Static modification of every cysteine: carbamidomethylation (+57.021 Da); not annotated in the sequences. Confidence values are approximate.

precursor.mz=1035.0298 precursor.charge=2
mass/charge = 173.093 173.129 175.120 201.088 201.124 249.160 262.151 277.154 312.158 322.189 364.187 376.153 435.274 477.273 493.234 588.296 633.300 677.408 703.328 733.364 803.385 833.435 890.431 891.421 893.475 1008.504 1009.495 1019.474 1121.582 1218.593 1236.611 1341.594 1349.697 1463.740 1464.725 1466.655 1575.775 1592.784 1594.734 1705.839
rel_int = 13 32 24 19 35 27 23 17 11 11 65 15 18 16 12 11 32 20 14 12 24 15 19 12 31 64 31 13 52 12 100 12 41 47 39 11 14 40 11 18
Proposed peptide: SLYLENLDIDTDEILFR
Probability correct: 99%
PTMs: none
Formula: C93H145N21O32
Calculated mass: 2068.0365 Da
Backbone bonds with an ion: 13 of 16
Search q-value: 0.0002
Neutral mass: 2068.045 Da
Order taken from the database: S1-L2, T11-D12, E13-I14
Ion assignments:
- 1236.611: y10
- 364.187: b3
- 1008.504: y8
- 1121.582: y9
- 1463.740: y12
- 1349.697: y11
- 1592.784: y13
- 201.124: b2
- 173.129: a2
- 893.475: y7
- 249.160: internal LY-CO
- 175.120: y1
- 677.408: y5
- 435.274: y3
- 277.154: internal LY
- 477.273: b4
- 833.435: b7
- 1575.775: y13-NH3
- 703.328: b6-NH3
- 1218.593: y10-H2O
- 322.189: y2
- 588.296: b5-H2O

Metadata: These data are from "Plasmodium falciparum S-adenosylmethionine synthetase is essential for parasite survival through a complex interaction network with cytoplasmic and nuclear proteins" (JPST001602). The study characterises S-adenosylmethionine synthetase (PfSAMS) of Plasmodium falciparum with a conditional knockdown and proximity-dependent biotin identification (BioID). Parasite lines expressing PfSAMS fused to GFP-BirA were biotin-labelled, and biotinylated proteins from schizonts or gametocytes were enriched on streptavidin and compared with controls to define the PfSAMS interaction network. Biotin labelling (50 µM); streptavidin bead enrichment; SP3 tryptic digestion; nanoLC on HSS-T3 C18 with a 40-min gradient; Orbitrap Exploris 480 positive-mode DDA Top10; label-free quantification in MaxQuant; three technical replicates. Conditions of this sample: organism: Plasmodium falciparum; strain: NF54; extract: streptavidin pull-down of biotinylated proteins; method: nanoLC-MS/MS Orbitrap Exploris 480 DDA positive mode. Digestion: trypsin. Fragmentation method: HCD.